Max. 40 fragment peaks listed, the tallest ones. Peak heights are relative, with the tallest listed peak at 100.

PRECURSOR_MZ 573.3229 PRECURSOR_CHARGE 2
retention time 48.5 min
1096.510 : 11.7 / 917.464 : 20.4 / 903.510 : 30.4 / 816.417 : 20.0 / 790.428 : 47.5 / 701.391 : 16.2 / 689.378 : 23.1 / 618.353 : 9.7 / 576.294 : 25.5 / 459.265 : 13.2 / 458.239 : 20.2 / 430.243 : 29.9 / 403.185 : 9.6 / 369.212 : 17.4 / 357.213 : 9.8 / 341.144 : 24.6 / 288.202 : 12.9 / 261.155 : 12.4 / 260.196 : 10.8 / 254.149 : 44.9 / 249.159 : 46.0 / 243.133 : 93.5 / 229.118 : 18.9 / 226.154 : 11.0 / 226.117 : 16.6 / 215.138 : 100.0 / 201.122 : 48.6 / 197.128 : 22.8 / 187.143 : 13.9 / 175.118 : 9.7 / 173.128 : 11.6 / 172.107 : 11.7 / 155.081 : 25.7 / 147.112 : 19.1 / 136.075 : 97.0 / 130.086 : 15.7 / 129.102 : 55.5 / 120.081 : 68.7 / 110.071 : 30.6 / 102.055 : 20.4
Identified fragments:
y(1): 147.112
y(2): 261.155
y(5): 576.294
y(6): 689.378
y(7): 790.428
y(8): 903.510
b(2): 243.133
y(1)-18: 129.102
y(1)-17: 130.086
y(3)-17: 357.213
a(2): 215.138
Imm-E: 102.055
Peptide: LEITISN[+0.9840]LNK - 95%
Formula: C50H88N12O18; Intensity explained: 39%; Backbone bonds with an ion: 6 of 9; Protein match: Major antigen-like (LOC116302485, A0A6P8ILG1); Residues whose order the peaks leave open: L1-E2, S6-L8

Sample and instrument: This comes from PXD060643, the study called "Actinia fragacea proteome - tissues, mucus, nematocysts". The sample analysed here came from Actinia fragacea. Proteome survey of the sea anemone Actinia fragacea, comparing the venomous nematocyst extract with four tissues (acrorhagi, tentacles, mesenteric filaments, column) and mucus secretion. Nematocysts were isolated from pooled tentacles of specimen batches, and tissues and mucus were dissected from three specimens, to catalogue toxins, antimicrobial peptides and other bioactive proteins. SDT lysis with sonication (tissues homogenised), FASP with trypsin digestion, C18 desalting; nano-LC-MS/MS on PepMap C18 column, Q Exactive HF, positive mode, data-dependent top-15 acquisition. Conditions of this sample: extract: SDT buffer protein extract, trypsin digest. Protease used: trypsin. Fragment spectra were generated by HCD and measured on Q Exactive HF.